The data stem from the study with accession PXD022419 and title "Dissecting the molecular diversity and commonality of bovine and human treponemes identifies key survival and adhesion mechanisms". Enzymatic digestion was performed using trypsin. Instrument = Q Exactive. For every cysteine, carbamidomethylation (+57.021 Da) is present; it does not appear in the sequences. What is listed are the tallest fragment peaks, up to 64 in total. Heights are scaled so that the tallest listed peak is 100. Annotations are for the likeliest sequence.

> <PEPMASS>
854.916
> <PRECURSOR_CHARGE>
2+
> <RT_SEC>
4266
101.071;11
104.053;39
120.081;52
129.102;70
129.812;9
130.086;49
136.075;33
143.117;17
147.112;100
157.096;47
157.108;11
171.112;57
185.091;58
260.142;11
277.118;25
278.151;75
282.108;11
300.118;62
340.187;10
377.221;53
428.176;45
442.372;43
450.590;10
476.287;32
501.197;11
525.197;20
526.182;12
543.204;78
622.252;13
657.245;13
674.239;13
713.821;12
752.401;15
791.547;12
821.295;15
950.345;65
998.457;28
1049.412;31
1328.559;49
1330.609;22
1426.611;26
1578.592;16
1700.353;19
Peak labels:
- y1, 147.112
- y2, 278.151
- y3, 377.221
- y4, 476.287
- y6, 752.401
- y8, 998.457
- b2, 171.112
- y1-H2O, 129.102
- y1-NH3, 130.086
- y2-H2O, 260.142
- a2, 143.117
- int PSD-H2O, 282.108
- int PSD, 300.118
- int PSDQ, 428.176
- int PSDQD, 543.204
- int PSDQDM, 674.239
- Imm-Q, 101.071
- Imm-M, 104.053
- Imm-F, 120.081
Peptide candidates:
#1 IGIPSDQDMFEVVMK [99%]
PTMs: none | Chemical formula: C75H121N17O24S2 | Intensity explained: 58% | Backbone bonds with an ion: 7 of 14 | Protein: Solute-binding protein family 3/N-terminal domain-containing protein (HMPREF9195_01310, A0AA87TET8) | Position in protein: 154-168 | Precursor neutral mass: 1707.817 Da